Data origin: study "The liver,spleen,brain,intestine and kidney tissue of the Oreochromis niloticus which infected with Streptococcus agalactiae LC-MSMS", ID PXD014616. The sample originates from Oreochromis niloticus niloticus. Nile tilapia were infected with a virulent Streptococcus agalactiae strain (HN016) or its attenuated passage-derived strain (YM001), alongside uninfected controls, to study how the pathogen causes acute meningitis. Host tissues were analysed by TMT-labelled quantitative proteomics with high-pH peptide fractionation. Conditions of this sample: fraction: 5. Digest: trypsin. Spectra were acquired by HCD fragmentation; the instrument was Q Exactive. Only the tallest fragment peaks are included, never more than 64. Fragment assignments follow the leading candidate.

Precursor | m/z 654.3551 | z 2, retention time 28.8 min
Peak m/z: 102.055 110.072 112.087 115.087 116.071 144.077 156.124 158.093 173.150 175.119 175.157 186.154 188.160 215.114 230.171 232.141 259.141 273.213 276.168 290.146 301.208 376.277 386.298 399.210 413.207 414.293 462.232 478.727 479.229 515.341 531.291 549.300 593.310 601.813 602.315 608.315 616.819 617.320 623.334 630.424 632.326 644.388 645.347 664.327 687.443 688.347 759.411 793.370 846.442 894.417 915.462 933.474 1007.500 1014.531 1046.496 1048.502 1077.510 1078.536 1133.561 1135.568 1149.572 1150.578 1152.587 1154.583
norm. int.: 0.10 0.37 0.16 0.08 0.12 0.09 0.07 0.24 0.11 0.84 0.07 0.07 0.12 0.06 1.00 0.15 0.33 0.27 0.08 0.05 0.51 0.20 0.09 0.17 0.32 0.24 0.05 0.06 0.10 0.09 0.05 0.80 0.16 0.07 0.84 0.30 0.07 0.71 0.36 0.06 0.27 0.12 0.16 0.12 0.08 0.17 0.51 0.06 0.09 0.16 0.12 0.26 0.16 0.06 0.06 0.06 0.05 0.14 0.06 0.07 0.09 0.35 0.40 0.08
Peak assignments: y1 (175.119), y2 (276.168), y5 (549.300), y6 (664.327), y7 (793.370), y8 (894.417), y9 (1007.500), b1 (301.208), b2 (414.293), b3 (515.341), b4 (644.388), b5 (759.411), b6 (846.442), b7 (933.474), y1-NH3 (158.093), y2-NH3 (259.141), y5-H2O (531.291), b7-H2O (915.462), b8-H2O (1014.531), a1 (273.213), a2 (386.298), precursor-H2O(2+) (645.347), immonium E (102.055), immonium R-NH3 (112.087), intact tag (230.171)
Best hit: (+229.16)-ALTEDSSVTR, almost certain, 99%
Molecular formula: C51[13C]4H95N14[15N]O21
Calculated monoisotopic mass: 1306.6931 Da
Error: +1.9 ppm
Bond coverage: 9 of 9
From protein: CLN8 transmembrane ER and ERGIC protein (CLN8, I3JMS9)
Residues: 83-92
Precursor neutral mass: 1306.696 Da